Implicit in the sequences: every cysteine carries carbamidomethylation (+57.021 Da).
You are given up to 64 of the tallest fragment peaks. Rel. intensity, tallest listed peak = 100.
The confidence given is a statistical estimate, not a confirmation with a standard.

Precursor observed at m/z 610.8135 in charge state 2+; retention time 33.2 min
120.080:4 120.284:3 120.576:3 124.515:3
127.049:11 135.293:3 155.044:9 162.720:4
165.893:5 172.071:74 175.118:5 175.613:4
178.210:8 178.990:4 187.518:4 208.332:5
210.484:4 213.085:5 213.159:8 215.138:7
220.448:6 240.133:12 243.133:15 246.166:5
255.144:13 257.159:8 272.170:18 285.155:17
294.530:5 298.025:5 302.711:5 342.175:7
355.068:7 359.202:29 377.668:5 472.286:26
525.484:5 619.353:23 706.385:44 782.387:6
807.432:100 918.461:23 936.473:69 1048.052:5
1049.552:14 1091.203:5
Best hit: GNLETSFLSPR, probability 0.99
Elemental formula: C53H85N15O18 | Calculated monoisotopic mass: 1219.6197 Da | Error: -5.9 ppm | Explained intensity: 78% | Backbone bonds with an ion: 9 of 10 | Source protein: Two component transcriptional regulator, LuxR family (Fjoh_0036, A5FNZ8) | Position in protein: 150-160 | Species: Flavobacterium johnsoniae | Order not shown by the fragments: G1-N2
Annotated peaks: {"120.080": "immonium F", "155.044": "b2-NH3", "172.071": "b2", "175.118": "y1", "215.138": "int LE-CO", "243.133": "int LE", "255.144": "y2-NH3", "257.159": "a3", "272.170": "y2", "285.155": "b3", "342.175": "y3-NH3", "359.202": "y3", "472.286": "y4", "619.353": "y5", "706.385": "y6", "807.432": "y7", "918.461": "y8-H2O", "936.473": "y8", "1049.552": "y9"}

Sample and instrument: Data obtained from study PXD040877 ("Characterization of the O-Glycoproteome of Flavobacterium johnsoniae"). Sample species: Flavobacterium johnsoniae UW101. Recorded for this sample: strain: UW101; material: soluble fraction; extract: SDS-PAGE gel bands, trypsin digest. Digest: trypsin. Mass spectrometer used: Orbitrap Fusion Lumos.